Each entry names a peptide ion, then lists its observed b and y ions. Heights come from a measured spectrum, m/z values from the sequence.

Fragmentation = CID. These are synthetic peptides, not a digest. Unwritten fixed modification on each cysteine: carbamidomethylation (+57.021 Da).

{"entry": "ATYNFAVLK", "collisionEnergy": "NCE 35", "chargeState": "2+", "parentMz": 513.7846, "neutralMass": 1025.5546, "mz_values": [147.113, 173.092, 215.655, 260.197, 336.155, 359.265, 427.742, 430.302, 450.198, 478.266, 577.371, 597.267, 668.304, 691.414, 767.372, 854.477, 880.456, 955.525], "intensity_values": [2, 20, 1, 19, 1, 12, 51, 15, 6, 18, 15, 4, 4, 29, 8, 100, 7, 1], "ion": ["y1", "b2", "y4++", "y2", "b3", "y3", "y7++", "y4", "b4", "y8++", "y5", "b5", "b6", "y6", "b7", "y7", "b8", "y8"]}

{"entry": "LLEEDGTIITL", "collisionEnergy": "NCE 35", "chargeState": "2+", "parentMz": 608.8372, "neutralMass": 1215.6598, "mz_values": [227.175, 233.150, 346.234, 356.218, 459.318, 485.261, 560.365, 600.288, 617.387, 657.309, 732.414, 758.357, 861.456, 871.441, 984.525, 990.499, 1085.573, 1103.583], "intensity_values": [3, 24, 12, 4, 12, 9, 6, 100, 3, 3, 10, 14, 5, 22, 57, 3, 11, 1], "ion": ["b2", "y2", "y3", "b3", "y4", "b4", "y5", "b5", "y6", "b6", "y7", "b7", "y8", "b8", "b9", "y9", "b10", "y10"]}

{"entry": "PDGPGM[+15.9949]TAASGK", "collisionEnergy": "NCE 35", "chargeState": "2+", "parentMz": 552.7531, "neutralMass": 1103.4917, "mz_values": [204.134, 213.087, 270.108, 291.166, 341.165, 362.203, 367.161, 369.676, 418.203, 424.183, 433.241, 446.713, 504.227, 534.288, 571.218, 672.266, 681.324, 738.345, 743.303, 814.340, 835.398, 892.419, 901.372, 958.393, 1007.446], "intensity_values": [7, 26, 23, 25, 1, 16, 3, 1, 12, 8, 24, 100, 22, 94, 6, 6, 12, 17, 4, 11, 33, 83, 5, 7, 28], "ion": ["y2", "b2", "b3", "y3", "y7++", "y4", "b4", "y8++", "y9++", "b5", "y5", "y10++", "y11++", "y6", "b6", "b7", "y7", "y8", "b8", "b9", "y9", "y10", "b10", "b11", "y11"]}

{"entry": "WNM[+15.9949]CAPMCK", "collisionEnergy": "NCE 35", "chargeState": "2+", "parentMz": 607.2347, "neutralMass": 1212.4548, "mz_values": [268.122, 301.130, 307.143, 383.656, 438.184, 448.165, 457.174, 514.195, 535.237, 606.274, 679.233, 766.304, 776.285, 907.326, 913.340, 1027.383, 1067.357], "intensity_values": [1, 16, 12, 2, 7, 14, 24, 15, 100, 1, 30, 34, 3, 10, 51, 11, 12], "ion": ["y4++", "b2", "y2", "y6++", "y3", "b3", "y7++", "y8++", "y4", "y5", "b5", "y6", "b6", "b7", "y7", "y8", "b8"]}

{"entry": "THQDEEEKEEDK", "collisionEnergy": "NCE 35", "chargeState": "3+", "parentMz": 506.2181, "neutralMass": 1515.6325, "mz_values": [239.114, 260.616, 262.140, 306.125, 324.664, 367.172, 389.185, 391.182, 435.167, 518.227, 520.225, 563.736, 575.741, 611.242, 628.257, 639.770, 648.320, 685.771, 740.285, 777.362, 869.327, 1035.448], "intensity_values": [47, 7, 50, 3, 17, 14, 13, 10, 30, 18, 16, 6, 38, 8, 96, 100, 7, 46, 18, 6, 10, 3], "ion": ["b2", "y4++", "y2", "b5++", "y5++", "b3", "y6++", "y3", "b7++", "y8++", "y4", "b9++", "y9++", "b5", "b10++", "y10++", "y5", "b11++", "b6", "y6", "b7", "y8"]}

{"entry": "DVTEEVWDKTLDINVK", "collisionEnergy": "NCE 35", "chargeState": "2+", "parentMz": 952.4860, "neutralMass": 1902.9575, "mz_values": [316.150, 360.224, 445.193, 473.308, 523.298, 551.756, 574.235, 588.335, 602.280, 616.338, 658.822, 665.872, 673.304, 701.419, 716.336, 730.393, 772.878, 794.914, 802.467, 829.899, 845.438, 859.383, 879.433, 894.973, 930.562, 974.410, 1045.589, 1102.505, 1203.553, 1231.668, 1316.637, 1330.737, 1431.664, 1459.779, 1544.748, 1588.822, 1658.791, 1689.869, 1757.859], "intensity_values": [3, 20, 4, 54, 1, 1, 22, 19, 3, 4, 2, 8, 24, 16, 5, 16, 4, 7, 34, 5, 25, 18, 20, 28, 87, 12, 47, 6, 15, 100, 16, 38, 91, 12, 13, 3, 11, 4, 8], "ion": ["b3", "y3", "b4", "y4", "y9++", "b9++", "b5", "y5", "b10++", "y10++", "b11++", "y11++", "b6", "y6", "b12++", "y12++", "b13++", "y13++", "y7", "b14++", "y14++", "b7", "b15++", "y15++", "y8", "b8", "y9", "b9", "b10", "y10", "b11", "y11", "b12", "y12", "b13", "y13", "b14", "y14", "b15"]}

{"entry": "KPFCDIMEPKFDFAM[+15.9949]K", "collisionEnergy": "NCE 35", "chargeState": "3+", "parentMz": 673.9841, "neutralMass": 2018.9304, "mz_values": [226.155, 267.131, 294.148, 314.144, 365.185, 373.223, 381.186, 446.706, 451.726, 500.252, 511.228, 512.254, 533.254, 559.754, 623.802, 627.281, 630.294, 648.281, 686.836, 697.336, 744.349, 754.849, 761.365, 774.349, 824.364, 828.383, 863.902, 892.406, 897.899, 902.444, 937.420, 946.425, 999.497, 1021.448, 1118.501, 1128.539, 1246.596, 1259.580, 1372.664, 1393.664, 1487.691], "intensity_values": [10, 1, 3, 3, 2, 3, 2, 1, 3, 74, 3, 23, 3, 5, 5, 12, 15, 20, 18, 3, 8, 37, 12, 32, 22, 7, 10, 14, 34, 5, 18, 100, 21, 64, 1, 4, 1, 2, 1, 1, 1], "ion": ["b2", "b4++", "y2", "y5++", "y3", "b3", "b6++", "b7++", "y7++", "y8++", "b8++", "y4", "b4", "b9++", "b10++", "y5", "y10++", "b5", "y11++", "b11++", "y12++", "b12++", "b6", "y6", "y13++", "b13++", "b14++", "b7", "y14++", "y7", "b15++", "y15++", "y8", "b8", "b9", "y9", "b10", "y10", "y11", "b11", "y12"]}

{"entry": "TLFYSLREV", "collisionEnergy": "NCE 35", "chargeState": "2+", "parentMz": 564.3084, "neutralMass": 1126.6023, "mz_values": [215.139, 247.129, 302.177, 362.207, 403.230, 441.248, 457.243, 505.769, 513.785, 516.314, 525.271, 603.346, 612.303, 725.387, 766.409, 881.488, 913.478, 1010.531, 1026.562], "intensity_values": [33, 5, 1, 40, 16, 3, 54, 37, 2, 10, 12, 19, 3, 5, 52, 15, 100, 7, 1], "ion": ["b2", "y2", "y5++", "b3", "y3", "b7++", "y7++", "b8++", "y8++", "y4", "b4", "y5", "b5", "b6", "y6", "b7", "y7", "b8", "y8"]}

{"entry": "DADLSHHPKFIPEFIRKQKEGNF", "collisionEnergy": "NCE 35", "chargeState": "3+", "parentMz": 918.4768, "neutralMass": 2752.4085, "mz_values": [280.129, 302.098, 320.140, 337.151, 415.182, 437.196, 466.193, 501.244, 502.214, 503.775, 560.317, 574.778, 594.288, 631.320, 633.851, 639.273, 679.846, 698.373, 722.347, 744.367, 746.899, 776.332, 803.441, 850.442, 873.385, 874.444, 876.975, 941.023, 952.494, 989.549, 1001.480, 1006.543, 1016.542, 1058.078, 1080.571, 1119.627, 1126.608, 1144.619, 1148.548, 1170.124, 1209.140, 1226.666, 1237.651, 1261.632, 1266.695, 1284.180, 1294.672, 1319.698, 1358.685, 1395.738, 1487.728, 1492.791, 1605.875, 1634.796, 1747.880, 1752.943, 1881.038, 1903.981, 1978.091], "intensity_values": [1, 5, 1, 1, 2, 1, 1, 1, 2, 1, 2, 3, 10, 10, 12, 14, 1, 1, 3, 3, 34, 43, 12, 12, 2, 12, 12, 12, 5, 100, 3, 5, 9, 47, 8, 4, 16, 19, 1, 17, 4, 2, 2, 18, 5, 2, 1, 1, 1, 1, 4, 27, 2, 1, 1, 2, 1, 1, 1], "ion": ["y2", "b3", "b6++", "y3", "b4", "b8++", "y4", "b9++", "b5", "y8++", "y9++", "b10++", "y5", "b11++", "y10++", "b6", "b12++", "y11++", "y6", "b13++", "y12++", "b7", "y13++", "y7", "b8", "b15++", "y14++", "y15++", "b16++", "y16++", "b9", "y8", "b17++", "y17++", "b18++", "y9", "y18++", "b19++", "b10", "y19++", "b20++", "y20++", "b21++", "b11", "y10", "y21++", "b22++", "y22++", "b12", "y11", "b13", "y12", "y13", "b14", "b15", "y14", "y15", "b16", "y16"]}

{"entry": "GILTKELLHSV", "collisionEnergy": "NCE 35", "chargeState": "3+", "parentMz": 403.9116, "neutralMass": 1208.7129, "mz_values": [118.086, 171.113, 205.118, 228.134, 257.173, 284.197, 321.695, 342.177, 349.198, 378.237, 385.245, 413.245, 434.779, 455.261, 463.769, 503.308, 513.340, 520.311, 546.824, 568.345, 576.853, 642.382, 697.388, 825.483, 926.531], "intensity_values": [1, 6, 1, 1, 1, 2, 1, 1, 1, 1, 1, 1, 1, 2, 7, 1, 1, 100, 1, 1, 1, 1, 1, 1, 1], "ion": ["y1", "b2", "y2", "y4++", "b5++", "b3", "b6++", "y3", "y6++", "b7++", "b4", "y7++", "b8++", "y4", "y8++", "b9++", "b5", "y9++", "b10++", "y5", "y10++", "b6", "y6", "y7", "y8"]}

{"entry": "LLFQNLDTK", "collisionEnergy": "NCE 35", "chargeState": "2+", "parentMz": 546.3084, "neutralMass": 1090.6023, "mz_values": [227.175, 248.160, 359.690, 363.187, 374.244, 433.224, 476.271, 489.766, 502.302, 590.314, 616.345, 718.373, 729.429, 844.456, 865.441, 945.504, 978.525], "intensity_values": [21, 14, 1, 9, 5, 32, 7, 7, 5, 14, 3, 14, 4, 17, 100, 6, 5], "ion": ["b2", "y2", "y6++", "y3", "b3", "y7++", "y4", "y8++", "b4", "y5", "b5", "y6", "b6", "b7", "y7", "b8", "y8"]}